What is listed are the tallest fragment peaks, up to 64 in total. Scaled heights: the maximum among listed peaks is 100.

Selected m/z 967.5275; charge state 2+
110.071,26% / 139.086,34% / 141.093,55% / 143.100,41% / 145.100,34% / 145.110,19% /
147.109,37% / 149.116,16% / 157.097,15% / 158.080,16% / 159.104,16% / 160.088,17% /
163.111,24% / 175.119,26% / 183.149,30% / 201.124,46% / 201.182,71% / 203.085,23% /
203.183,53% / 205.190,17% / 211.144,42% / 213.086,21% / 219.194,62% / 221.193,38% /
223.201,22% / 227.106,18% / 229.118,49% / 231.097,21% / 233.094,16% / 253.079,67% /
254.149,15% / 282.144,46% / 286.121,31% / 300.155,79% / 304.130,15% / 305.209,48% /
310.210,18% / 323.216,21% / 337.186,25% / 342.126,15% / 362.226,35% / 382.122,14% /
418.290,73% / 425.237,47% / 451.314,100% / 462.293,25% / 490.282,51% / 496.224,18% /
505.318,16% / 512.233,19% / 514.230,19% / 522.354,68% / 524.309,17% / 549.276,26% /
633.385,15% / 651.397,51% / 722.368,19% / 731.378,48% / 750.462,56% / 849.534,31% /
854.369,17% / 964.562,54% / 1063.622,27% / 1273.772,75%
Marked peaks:
a2 201.124
b2 229.118
b3-18 282.144
AMT-18 internal 286.121
b3 300.155
AMT internal 304.130
PLV internal 310.210
PLVD internal 425.237
y1 451.314
b5-18 514.230
y2 522.354
PLVDV internal 524.309
y3-18 633.385
y3 651.397
y4 750.462
y5 849.534
y6 964.562
y7 1063.622
y9 1273.772
Possible identities:
  EVAMTEPLVDVVEAK[iTRAQ8plex] 99%
Mods: an iTRAQ 8-plex tag on K15
Molecular formula: C78[13C]7H144N19[15N]O28S
Intensity explained: 38%
Protein's organism: Penaeus vannamei
Neutral mass: 1933.040 Da

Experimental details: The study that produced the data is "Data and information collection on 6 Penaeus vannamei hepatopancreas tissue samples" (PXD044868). Species of origin: Penaeus vannamei. Recorded for this sample: material: hepatopancreas; treatment: white spot syndrome virus infection; time: 12 h post infection. The enzyme used for digestion was trypsin. Instrument: Q Exactive HF.